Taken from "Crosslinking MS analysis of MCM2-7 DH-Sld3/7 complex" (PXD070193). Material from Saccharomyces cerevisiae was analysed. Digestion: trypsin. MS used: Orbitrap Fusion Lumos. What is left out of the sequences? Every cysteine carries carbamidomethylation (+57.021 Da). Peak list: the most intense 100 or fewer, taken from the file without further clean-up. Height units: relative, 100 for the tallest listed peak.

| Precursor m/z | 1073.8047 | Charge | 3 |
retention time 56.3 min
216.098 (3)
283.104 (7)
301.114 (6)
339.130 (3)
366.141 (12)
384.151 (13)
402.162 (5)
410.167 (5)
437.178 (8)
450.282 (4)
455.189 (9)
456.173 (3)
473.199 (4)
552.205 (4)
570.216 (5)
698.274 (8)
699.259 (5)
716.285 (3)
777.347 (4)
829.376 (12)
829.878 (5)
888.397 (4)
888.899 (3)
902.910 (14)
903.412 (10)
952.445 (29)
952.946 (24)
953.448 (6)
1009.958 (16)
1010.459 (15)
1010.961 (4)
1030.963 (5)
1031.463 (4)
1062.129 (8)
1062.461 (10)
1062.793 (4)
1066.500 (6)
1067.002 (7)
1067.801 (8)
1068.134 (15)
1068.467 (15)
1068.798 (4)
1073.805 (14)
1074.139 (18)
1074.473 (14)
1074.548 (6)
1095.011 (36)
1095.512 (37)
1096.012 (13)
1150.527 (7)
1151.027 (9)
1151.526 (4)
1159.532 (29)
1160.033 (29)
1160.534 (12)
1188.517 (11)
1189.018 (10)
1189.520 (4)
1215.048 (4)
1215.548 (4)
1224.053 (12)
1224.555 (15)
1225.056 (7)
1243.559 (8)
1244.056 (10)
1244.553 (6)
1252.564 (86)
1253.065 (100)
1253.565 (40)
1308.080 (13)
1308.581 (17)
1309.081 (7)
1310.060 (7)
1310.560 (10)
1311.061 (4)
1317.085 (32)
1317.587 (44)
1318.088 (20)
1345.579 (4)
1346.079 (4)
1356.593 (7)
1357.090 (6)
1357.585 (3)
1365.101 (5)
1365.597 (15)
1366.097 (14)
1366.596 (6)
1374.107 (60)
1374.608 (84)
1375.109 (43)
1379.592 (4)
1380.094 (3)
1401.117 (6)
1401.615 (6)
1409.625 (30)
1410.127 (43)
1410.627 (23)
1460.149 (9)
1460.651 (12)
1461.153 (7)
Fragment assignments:
y20++ isotope: 1253.07
y20++: 1252.56
y22++ isotope: 1374.61
y22++: 1374.11
y21++ isotope: 1317.59
y23++ isotope: 1410.13
y22++ 2nd isotope: 1375.11
y20++ 2nd isotope: 1253.57
y17++ isotope: 1095.51
y17++: 1095.01
y21++: 1317.09
y23++: 1409.63
y18++ isotope: 1160.03
y14++: 952.45
y18++: 1159.53
y14++ isotope: 952.95
y23++ 2nd isotope: 1410.63
y21++ 2nd isotope: 1318.09
p+++ isotope: 1074.14
y21-H2O++ isotope: 1308.58
y15++: 1009.96
p-H2O+++ 2nd isotope: 1068.47
y15++ isotope: 1010.46
y19++ isotope: 1224.56
y22-NH3++: 1365.60
p-H2O+++ isotope: 1068.13
y13++: 902.91
p+++ 2nd isotope: 1074.47
y22-NH3++ isotope: 1366.10
p+++: 1073.81
b4-H2O: 384.15
y17++ 2nd isotope: 1096.01
y21-H2O++: 1308.08
y24++ isotope: 1460.65
y19++: 1224.05
y18++ 2nd isotope: 1160.53
y12++: 829.38
y13++ isotope: 903.41
y20-H2O++ isotope: 1244.06
y18-H2O++ isotope: 1151.03
b5-H2O: 455.19
y24++: 1460.15
b7-H2O: 698.27
p-H2O+++: 1067.80
y20-H2O++: 1243.56
b3-H2O: 283.10
y21-H2O++ 2nd isotope: 1309.08
y24++ 2nd isotope: 1461.15
y19++ 2nd isotope: 1225.06
y18-H2O++: 1150.53
y16++ isotope: 1067.00
y20-H2O++ 2nd isotope: 1244.55
y23-NH3++: 1401.12
y22-NH3++ 2nd isotope: 1366.60
y14++ 2nd isotope: 953.45
y23-NH3++ isotope: 1401.62
b3: 301.11
y16++: 1066.50
y12++ isotope: 829.88
y22-H2O++: 1365.10
b7-NH3: 699.26
b6-NH3: 570.22
b4: 402.16
y19-H2O++ isotope: 1215.55
y15++ 2nd isotope: 1010.96
y11-NH3++: 777.35
p-H2O+++ 3rd isotope: 1068.80
y19-H2O++: 1215.05
y3: 450.28
b5: 473.20
y18-H2O++ 2nd isotope: 1151.53
b7: 716.29
int NT: 216.10
b5-NH3: 456.17
Possible identities:
- EGNTANEGEEGLDVFSW(diox)TEEEEREFRK | probable, 90%
Precursor error: +0.3 ppm
Explained intensity: 89%
Measured neutral mass: 3218.392 Da
Residues the ladder does not order: E1-N3, S16-E24, F25-K27